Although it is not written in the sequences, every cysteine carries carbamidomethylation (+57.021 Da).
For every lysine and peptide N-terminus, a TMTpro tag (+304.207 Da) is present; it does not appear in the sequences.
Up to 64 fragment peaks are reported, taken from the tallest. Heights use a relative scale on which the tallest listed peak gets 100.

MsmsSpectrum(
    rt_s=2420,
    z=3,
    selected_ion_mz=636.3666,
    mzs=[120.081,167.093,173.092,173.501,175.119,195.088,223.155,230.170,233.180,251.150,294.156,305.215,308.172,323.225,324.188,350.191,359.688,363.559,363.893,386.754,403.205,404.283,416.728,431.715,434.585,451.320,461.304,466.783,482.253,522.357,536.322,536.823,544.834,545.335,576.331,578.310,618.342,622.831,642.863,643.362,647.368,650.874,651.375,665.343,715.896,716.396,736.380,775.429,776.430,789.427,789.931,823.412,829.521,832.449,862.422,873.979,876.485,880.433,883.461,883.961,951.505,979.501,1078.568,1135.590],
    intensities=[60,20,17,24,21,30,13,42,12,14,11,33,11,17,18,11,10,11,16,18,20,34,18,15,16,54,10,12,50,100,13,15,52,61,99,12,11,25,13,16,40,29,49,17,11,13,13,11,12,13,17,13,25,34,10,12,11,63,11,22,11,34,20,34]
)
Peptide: GSESASGVVGHLAK
Reliability: 99%
Calculated mass: 1906.0769 Da
Mass error: +0.6 ppm
Intensity explained: 30%
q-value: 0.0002
Protein match: Receptor-type tyrosine-protein phosphatase-like N (Ptprn, Q63259)
Position in protein: 227-240
Protein's organism: Rattus norvegicus
Measured neutral mass: 1906.078 Da
Order taken from the database: G1-E3, H11-L12
Peak annotations:
294.16,VGH internal
305.22,cleaved tag
308.17,GHL internal
386.75,y(4)++
451.32,y(1)
522.36,y(2)
578.31,b(3)
665.34,b(4)
736.38,b(5)
823.41,b(6)
829.52,y(5)
862.42,b(7)-H2O
880.43,b(7)
951.51,a(8)
979.50,b(8)
1078.57,b(9)
1135.59,b(10)

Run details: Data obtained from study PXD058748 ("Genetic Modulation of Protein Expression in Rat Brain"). Sampled organism(s): Rattus norvegicus. Experimental condition: material: whole brain. Peptides were produced with trypsin as the protease. Fragmentation: HCD; instrument: Orbitrap Fusion.